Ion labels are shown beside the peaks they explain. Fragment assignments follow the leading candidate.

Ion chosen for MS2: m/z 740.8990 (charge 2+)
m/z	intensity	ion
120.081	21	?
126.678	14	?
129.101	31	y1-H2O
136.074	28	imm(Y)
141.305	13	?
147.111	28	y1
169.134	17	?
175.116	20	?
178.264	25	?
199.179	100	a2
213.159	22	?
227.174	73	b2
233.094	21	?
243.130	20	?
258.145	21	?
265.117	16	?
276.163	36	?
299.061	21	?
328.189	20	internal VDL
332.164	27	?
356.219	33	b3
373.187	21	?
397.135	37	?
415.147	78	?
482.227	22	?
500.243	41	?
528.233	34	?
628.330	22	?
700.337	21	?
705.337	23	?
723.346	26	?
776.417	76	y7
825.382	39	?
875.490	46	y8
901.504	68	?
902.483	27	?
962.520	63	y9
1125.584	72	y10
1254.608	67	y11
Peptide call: LLEYSVDLSSQVK - very high
Elemental formula: C66H109N15O23 | Mass error: +0.9 ppm | Share of listed intensity explained: 46% | Bonds covered: 6 of 12 | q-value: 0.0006 | Neutral mass: 1479.783 Da | Order not fixed by the main ion series: D7-V12

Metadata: Sample conditions: organism: Saccharomyces cerevisiae. Digest: trypsin. Fragmentation = HCD.